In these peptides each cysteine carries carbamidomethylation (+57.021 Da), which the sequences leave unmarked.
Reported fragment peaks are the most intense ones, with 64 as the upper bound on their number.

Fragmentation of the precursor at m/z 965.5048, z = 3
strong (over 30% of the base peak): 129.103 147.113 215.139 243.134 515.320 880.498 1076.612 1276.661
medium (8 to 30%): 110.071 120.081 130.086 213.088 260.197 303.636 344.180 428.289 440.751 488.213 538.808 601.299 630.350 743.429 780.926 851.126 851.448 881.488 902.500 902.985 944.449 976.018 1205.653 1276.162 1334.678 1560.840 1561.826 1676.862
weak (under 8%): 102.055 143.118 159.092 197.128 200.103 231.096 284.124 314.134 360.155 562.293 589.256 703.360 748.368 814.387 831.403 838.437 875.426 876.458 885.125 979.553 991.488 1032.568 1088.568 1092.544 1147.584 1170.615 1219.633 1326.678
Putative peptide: LETPDFQLFKN(+0.98)GVAQEPVHLDSPAIK
Reliability: fairly confident
Lower-ranked matches: LETPDFQLFKNGVAQ(+0.98)EPVHLDSPAIK [doubtful]
The peaks do not settle the modification site.
Modifications: deamidation on N11 | Theoretical neutral mass: 2893.4862 Da | Error: +2.2 ppm | Cleavages seen: 17 of 25 | Protein: Alpha-1B-glycoprotein (A1BG, P04217) | Location: 53-78 | Observed mass: 2893.493 Da
What each peak is, assuming the first:
- 243.134: b2
- 1076.612: y10
- 147.113: y1
- 515.320: y5
- 215.139: a2
- 129.103: y1-H2O
- 1276.661: y23++ iso1
- 880.498: y8
- 344.180: b3
- 743.429: y7
- 130.086: y1-NH3
- 538.808: y10++
- 120.081: imm(F)
- 260.197: y2
- 780.926: y15++
- 428.289: y4
- 601.299: int. PDFQL
- 488.213: int. PDFQ
- 1276.162: y23++
- 213.088: int. PD
- 440.751: y8++
- 630.350: y6
- 1205.653: y11
- 1334.678: b11
- 110.071: imm(H)
- 976.018: y18++
- 1560.840: y15
- 902.500: y17++
- 197.128: int. PV
- 314.134: int. TPD
- 831.403: b7
- 979.553: y9
- 748.368: int. PDFQLF
- 1326.678: y24++
- 102.055: imm(E)
- 231.096: int. ET
- 360.155: int. PDF
- 1032.568: y19++
- 200.103: int. AQ
- 1219.633: b10
- 838.437: y16++

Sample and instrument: The biological material was derived from Homo sapiens. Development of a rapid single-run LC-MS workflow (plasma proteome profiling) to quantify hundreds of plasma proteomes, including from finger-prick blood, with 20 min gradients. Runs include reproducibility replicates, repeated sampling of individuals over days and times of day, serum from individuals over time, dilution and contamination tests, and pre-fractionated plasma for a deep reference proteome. Fragmentation was carried out by HCD.